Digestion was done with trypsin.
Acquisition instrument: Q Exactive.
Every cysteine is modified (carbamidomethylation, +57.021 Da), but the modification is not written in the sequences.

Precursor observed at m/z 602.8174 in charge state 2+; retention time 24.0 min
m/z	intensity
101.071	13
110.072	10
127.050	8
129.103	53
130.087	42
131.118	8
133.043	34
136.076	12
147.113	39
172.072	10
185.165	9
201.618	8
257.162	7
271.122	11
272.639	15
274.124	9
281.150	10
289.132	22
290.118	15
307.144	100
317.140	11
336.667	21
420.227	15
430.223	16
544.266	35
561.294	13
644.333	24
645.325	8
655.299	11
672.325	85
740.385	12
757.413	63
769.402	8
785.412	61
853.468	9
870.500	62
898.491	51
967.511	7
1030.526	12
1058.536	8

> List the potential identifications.
RCINQLLCK
Conf.: confident, 99%

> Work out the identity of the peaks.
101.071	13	immonium Q
110.072	10	unassigned
127.050	8	unassigned
129.103	53	y1-H2O
130.087	42	y1-NH3
131.118	8	unassigned
133.043	34	immonium C(cam)
136.076	12	unassigned
147.113	39	y1
172.072	10	unassigned
185.165	9	unassigned
201.618	8	unassigned
257.162	7	unassigned
271.122	11	unassigned
272.639	15	b4^2
274.124	9	internal-CI
281.150	10	unassigned
289.132	22	y2-H2O
290.118	15	y2-NH3
307.144	100	y2
317.140	11	b2
336.667	21	b5^2
420.227	15	y3
430.223	16	b3
544.266	35	b4
561.294	13	unassigned
644.333	24	a5
645.325	8	unassigned
655.299	11	b5-NH3
672.325	85	b5
740.385	12	unassigned
757.413	63	a6
769.402	8	unassigned
785.412	61	b6
853.468	9	unassigned
870.500	62	a7
898.491	51	b7
967.511	7	unassigned
1030.526	12	a8
1058.536	8	b8

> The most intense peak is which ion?
For m/z 307.144, the assignment is y2: the last 2 residues (CK), charge 1+.